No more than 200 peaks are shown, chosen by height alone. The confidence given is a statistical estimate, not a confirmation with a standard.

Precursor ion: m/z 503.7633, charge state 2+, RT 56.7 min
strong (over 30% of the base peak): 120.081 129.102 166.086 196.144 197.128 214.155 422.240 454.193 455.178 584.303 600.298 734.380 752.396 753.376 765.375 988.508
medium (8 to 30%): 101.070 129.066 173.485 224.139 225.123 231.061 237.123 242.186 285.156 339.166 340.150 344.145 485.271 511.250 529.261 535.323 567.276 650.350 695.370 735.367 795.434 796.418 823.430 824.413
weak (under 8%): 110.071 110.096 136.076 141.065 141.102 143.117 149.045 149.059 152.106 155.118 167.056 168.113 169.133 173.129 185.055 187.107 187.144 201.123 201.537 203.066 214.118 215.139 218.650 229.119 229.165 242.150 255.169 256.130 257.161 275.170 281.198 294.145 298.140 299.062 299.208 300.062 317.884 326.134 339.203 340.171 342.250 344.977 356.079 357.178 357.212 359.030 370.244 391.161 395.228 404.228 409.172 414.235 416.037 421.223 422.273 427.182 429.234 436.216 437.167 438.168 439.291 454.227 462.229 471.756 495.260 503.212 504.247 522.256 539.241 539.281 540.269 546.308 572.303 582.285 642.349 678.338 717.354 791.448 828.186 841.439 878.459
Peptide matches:
1. QLDDLKGAF - very strong
Formula: C45H71N11O15 | Calculated mass: 1005.5131 Da | Precursor mass error: -1.1 ppm | Matched intensity: 53% | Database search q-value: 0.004 | Source protein: Hemoglobin fetal subunit beta (P02081) | Residues: 76-84 | Taxon: Bos taurus
Identified fragments: 101.070 a1, 120.081 Imm-F, 129.066 internal GA, 166.086 y1, 201.123 internal LD-CO, 203.066 internal DD-CO, 214.155 a2, 224.139 b2-H2O, 225.123 b2-NH3, 229.119 internal LD, 231.061 internal DD, 237.123 y2, 242.150 b2, 242.186 internal LK, 257.161 internal KGA, 294.145 y3, 299.208 internal LKG, 339.166 b3-H2O, 340.150 b3-NH3, 340.171 b3-H2O 13C, 344.145 internal LDD, 357.178 b3, 357.212 internal DLK, 370.244 internal LKGA, 404.228 y4-H2O, 414.235 internal DLKG, 421.223 b8++, 422.240 y4, 454.193 b4-H2O, 455.178 b4-NH3, 535.323 y5, 567.276 b5-H2O, 650.350 y6, 695.370 b6-H2O, 752.396 b7-H2O, 753.376 b7-NH3, 765.375 y7, 823.430 b8-H2O, 824.413 b8-NH3, 841.439 b8, 878.459 y8

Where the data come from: The material is from Homo sapiens. Experimental condition: run type: fraction series; strain: SK-N-MC expressing HLA-A*02:01; material: cells; health: Ewing sarcoma; treatment: untreated; extract: HLA class I peptides (bb7.2 immunoprecipitation); fraction: 9. The peptides were analyzed without enzymatic digestion. Source instrument: Orbitrap Fusion.